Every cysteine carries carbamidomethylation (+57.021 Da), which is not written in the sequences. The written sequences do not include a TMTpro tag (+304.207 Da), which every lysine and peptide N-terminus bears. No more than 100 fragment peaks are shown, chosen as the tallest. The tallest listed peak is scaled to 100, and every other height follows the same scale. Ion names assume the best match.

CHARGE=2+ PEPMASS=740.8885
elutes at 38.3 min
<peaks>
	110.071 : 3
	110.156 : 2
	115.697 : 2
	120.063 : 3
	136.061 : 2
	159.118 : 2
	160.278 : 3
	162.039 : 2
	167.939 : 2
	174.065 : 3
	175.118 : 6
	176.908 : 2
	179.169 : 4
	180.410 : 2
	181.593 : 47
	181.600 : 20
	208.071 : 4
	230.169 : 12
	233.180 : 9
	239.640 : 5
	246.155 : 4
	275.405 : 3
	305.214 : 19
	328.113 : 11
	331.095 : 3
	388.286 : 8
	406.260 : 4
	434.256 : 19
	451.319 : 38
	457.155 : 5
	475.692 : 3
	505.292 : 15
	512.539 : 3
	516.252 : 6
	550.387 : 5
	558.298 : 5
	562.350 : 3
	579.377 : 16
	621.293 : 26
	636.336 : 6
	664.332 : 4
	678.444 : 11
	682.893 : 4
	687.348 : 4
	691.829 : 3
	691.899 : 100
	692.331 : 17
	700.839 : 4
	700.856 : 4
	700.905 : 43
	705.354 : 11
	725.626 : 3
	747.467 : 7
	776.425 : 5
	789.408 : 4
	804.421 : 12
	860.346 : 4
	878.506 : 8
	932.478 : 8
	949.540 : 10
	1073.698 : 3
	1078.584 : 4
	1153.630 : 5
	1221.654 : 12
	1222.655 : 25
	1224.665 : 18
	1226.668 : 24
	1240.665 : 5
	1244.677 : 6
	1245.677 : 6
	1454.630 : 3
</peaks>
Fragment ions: tag ion at 305.214 | a1 at 406.260 | b1 at 434.256 | y1 at 451.319 | b2 at 505.292 | y2-NH3 at 562.350 | y2 at 579.377 | b3 at 636.336 | y3 at 678.444 | parent-H3PO4(2+) at 691.899 | b4-H3PO4 at 705.354 | y4-H3PO4 at 747.467 | b5-H3PO4 at 804.421 | y5-H3PO4 at 878.506 | b6-H3PO4 at 932.478 | y6-H3PO4 at 949.540
Suggested sequence: EAMS(ph)VQK
Estimated confidence: near certain, 99%
Modifications: phosphorylation on S4 | Molecular formula: C48[13C]14H108N11[15N]4O21PS | Monoisotopic mass: 1479.7654 Da | Mass error: -2.0 ppm | Share of listed intensity explained: 40% | Bond coverage: 6 of 6 | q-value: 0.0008 | From protein: NADP-dependent malic enzyme, mitochondrial (Me3, Q8BMF3) | Location: 597-603 | Protein's organism: Mus musculus | Measured neutral mass: 1479.762 Da

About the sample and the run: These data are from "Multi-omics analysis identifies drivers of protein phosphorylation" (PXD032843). Sample origin: Mus musculus. Experimental condition: strain: Collaborative Cross strains (mixed in multiplex); material: heart; treatment: fasted 6 hours; extract: Fe-NTA phosphopeptide enrichment; multiplexed samples: male and female mice of 58 Collaborative Cross strains plus pooled reference. Digestion: trypsin. Precursor fragmentation: HCD.